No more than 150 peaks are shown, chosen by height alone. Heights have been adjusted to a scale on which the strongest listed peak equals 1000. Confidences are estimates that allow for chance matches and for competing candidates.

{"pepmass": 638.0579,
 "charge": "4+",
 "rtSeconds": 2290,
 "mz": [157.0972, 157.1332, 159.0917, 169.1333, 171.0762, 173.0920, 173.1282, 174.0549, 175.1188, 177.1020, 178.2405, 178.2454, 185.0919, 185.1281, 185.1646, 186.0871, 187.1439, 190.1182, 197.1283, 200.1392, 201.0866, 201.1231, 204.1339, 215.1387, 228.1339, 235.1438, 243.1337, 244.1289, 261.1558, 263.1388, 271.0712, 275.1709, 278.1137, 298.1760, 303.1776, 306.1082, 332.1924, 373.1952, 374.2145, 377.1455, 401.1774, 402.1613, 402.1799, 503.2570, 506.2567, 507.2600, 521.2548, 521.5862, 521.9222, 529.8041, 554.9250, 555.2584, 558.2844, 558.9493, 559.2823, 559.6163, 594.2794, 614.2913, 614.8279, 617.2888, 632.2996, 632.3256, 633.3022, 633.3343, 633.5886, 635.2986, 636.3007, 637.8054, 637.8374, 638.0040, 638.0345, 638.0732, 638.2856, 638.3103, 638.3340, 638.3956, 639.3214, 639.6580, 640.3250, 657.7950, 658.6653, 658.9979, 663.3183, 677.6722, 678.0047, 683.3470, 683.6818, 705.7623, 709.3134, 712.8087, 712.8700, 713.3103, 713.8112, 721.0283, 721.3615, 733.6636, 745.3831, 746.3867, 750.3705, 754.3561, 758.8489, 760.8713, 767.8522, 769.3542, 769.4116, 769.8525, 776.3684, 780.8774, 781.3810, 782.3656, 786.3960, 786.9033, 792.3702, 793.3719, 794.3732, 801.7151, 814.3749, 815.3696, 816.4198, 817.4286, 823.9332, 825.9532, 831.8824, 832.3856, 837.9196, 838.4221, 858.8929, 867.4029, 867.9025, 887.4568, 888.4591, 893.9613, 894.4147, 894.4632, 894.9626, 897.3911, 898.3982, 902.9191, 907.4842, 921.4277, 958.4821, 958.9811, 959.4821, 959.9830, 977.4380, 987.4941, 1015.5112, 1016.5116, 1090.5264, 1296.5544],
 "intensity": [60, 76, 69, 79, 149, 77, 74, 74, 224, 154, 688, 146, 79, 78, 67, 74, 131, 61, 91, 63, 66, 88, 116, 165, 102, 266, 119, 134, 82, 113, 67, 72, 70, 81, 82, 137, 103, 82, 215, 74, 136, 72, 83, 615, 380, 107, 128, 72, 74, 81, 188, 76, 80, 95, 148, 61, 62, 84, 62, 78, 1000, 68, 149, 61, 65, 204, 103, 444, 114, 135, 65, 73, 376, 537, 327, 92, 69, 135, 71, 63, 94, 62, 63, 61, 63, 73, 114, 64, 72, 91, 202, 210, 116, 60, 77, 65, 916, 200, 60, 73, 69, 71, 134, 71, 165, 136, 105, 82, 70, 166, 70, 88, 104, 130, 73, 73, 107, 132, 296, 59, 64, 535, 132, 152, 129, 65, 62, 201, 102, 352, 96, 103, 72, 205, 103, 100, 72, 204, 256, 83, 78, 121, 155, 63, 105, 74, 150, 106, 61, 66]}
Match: SW(+31.99)AEDEKQKAETVQAALEEAQR
Reliability: 90%
Other contenders: none close
Mods: dioxidation on W2
Precursor mass error: -0.6 ppm
Matched intensity: 32%
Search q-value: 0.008
Peak assignments:
175.1188: y(1)
303.1776: y(2)
374.2145: y(3)
503.2570: y(4)
632.2996: y(5)
745.3831: y(6)
373.1952: y(6)(2+)
816.4198: y(7)
887.4568: y(8)
1015.5112: y(9)
306.1082: b(2)
377.1455: b(3)
767.8522: b(13)(2+)
831.8824: b(14)(2+)
554.9250: b(14)(3+)
867.4029: b(15)(2+)
902.9191: b(16)(2+)
792.3702: b(21)(3+)
614.2913: y(5)-18
709.3134: b(12)-18(2+)
758.8489: b(13)-18(2+)
858.8929: b(15)-17(2+)
894.4147: b(16)-17(2+)
278.1137: a(2)
159.0917: imm. W
555.2584: b(14)(3+)+i
633.3022: y(5)+i
746.3867: y(6)+i
817.4286: y(7)+i
832.3856: b(14)(2+)+i
867.9025: b(15)(2+)+i
888.4591: y(8)+i
1016.5116: y(9)+i

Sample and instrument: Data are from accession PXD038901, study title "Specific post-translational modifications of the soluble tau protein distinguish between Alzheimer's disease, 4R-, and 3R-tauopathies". Material from Homo sapiens was analysed. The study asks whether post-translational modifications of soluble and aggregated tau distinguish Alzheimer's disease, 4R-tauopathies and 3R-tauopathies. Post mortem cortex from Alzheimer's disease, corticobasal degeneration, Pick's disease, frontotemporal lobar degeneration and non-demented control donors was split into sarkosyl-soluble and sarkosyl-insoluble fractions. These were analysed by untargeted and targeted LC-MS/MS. Sample details: material: post mortem brain cortex. The proteins were cleaved with trypsin. Spectra were recorded on Orbitrap Fusion Lumos using HCD fragmentation.